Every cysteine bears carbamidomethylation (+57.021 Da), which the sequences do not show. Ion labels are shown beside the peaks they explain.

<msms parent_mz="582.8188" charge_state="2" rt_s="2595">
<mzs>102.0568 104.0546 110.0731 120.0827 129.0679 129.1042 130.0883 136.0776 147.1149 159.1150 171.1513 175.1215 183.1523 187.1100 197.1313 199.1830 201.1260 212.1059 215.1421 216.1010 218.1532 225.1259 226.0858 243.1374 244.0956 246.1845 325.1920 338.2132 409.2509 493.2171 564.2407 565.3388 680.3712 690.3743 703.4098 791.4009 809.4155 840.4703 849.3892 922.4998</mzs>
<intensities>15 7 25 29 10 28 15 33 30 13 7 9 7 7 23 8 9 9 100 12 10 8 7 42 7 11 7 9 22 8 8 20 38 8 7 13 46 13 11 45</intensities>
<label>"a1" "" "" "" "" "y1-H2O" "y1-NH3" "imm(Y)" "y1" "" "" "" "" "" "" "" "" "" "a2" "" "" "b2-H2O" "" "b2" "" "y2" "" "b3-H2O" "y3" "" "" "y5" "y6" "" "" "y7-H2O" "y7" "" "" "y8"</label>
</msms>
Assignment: EILEN[Deamidated]GVYVK
Confidence in the match: firm
Elemental formula: C53H85N11O18; Bonds covered: 7 of 9; Protein match: UDP-N-acetylmuramoylalanine--D-glutamate ligase (murD, A0A7Z8CWW4); Position in protein: 249-258; Species: Carnobacterium divergens

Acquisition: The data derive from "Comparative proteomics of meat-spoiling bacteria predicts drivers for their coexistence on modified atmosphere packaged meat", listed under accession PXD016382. Recorded for this sample: material: bacterial cells; medium: meat simulation medium; time: exponential growth phase. The digestion used trypsin. Spectra from Q Exactive HF-X, fragmentation method HCD.